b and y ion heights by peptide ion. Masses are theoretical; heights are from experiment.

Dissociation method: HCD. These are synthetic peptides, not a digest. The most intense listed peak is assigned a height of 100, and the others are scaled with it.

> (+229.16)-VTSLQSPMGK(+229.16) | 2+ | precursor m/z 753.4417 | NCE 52
329.239(100) (b_1)
430.286(75) (b_2)
517.318(73) (b_3)
433.297(35) (y_2)
376.276(30) (y_1)
661.390(19) (y_4)
630.402(15) (b_4)
564.338(14) (y_3)
758.461(8) (b_5)
748.422(5) (y_5)

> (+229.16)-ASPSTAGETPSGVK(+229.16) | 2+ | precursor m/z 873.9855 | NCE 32
716.450(100) (y_5)
388.239(87) (b_2)
376.276(62) (y_1)
1359.732(53) (y_12)
301.207(47) (b_1)
1031.521(45) (b_9)
1003.562(43) (y_8)
817.498(42) (y_6)
930.473(42) (b_8)
744.409(26) (b_6)
1446.764(23) (y_13)
673.372(20) (b_5)
532.366(19) (y_3)
1074.599(19) (y_9)
1371.695(19) (b_13)
572.324(12) (b_4)
680.370(12) (y_12++)
801.430(10) (b_7)
1175.647(10) (y_10)
475.344(8) (y_2)
723.885(8) (y_13++)
946.541(8) (y_7)
1272.627(8) (b_12)
1215.605(7) (b_11)
1262.679(7) (y_11)
619.398(5) (y_4)
485.292(1) (b_3)

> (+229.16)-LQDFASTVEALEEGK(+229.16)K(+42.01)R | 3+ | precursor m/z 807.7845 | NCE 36
586.340(100) (b_3)
343.254(54) (b_1)
804.445(38) (b_5)
175.119(37) (y_1)
809.454(36) (y_12++)
380.256(31) (y_4++)
444.777(30) (y_5++)
733.408(29) (b_4)
1017.589(28) (y_6)
992.525(27) (b_7)
891.477(24) (b_6)
471.313(22) (b_2)
601.359(21) (y_8++)
759.504(19) (y_4)
888.546(17) (y_5)
1330.753(13) (y_9)
918.507(12) (y_14++)
1201.710(12) (y_8)
1130.673(11) (y_7)
715.414(10) (y_10++)
1091.593(10) (b_8)
565.840(9) (y_7++)
1124.117(8) (b_16++)
1291.673(8) (b_10)
345.224(7) (y_2)

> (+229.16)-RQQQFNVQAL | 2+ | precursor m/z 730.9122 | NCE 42
516.283(100) (b_6++)
459.261(20) (b_5++)
1031.558(19) (b_6)
132.102(13) (y_1)
565.817(13) (b_7++)
629.846(13) (b_8++)
203.139(7) (y_2)
386.271(6) (b_1)
770.447(6) (b_4)
642.388(5) (b_3)
514.330(4) (b_2)
917.515(3) (b_5)

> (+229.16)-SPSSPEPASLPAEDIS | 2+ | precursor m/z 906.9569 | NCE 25
1182.620(100) (b_10)
631.293(83) (y_6)
814.414(41) (b_6)
588.319(17) (b_4)
1069.536(15) (b_9)
982.504(14) (b_8)
999.499(9) (y_10)
317.202(8) (b_1)
744.377(8) (y_7)
501.287(5) (b_3)
219.134(3) (y_2)
1225.595(3) (y_12)
1350.710(3) (b_12)
463.203(2) (y_4)
831.409(2) (y_8)
1594.780(2) (b_14)

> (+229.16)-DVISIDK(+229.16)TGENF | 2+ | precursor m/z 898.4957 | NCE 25
872.493(100) (b_6)
924.499(96) (y_6)
758.935(89) (b_10++)
815.956(87) (b_11++)
557.350(50) (b_3)
444.266(45) (b_2)
665.903(43) (b_8++)
345.197(36) (b_1)
1239.642(36) (y_9)
644.382(27) (b_4)
1039.526(26) (y_7)
615.379(22) (b_7++)
1352.726(19) (y_10)
694.414(18) (b_9++)
757.466(15) (b_5)
1451.794(14) (y_11)
1152.610(12) (y_8)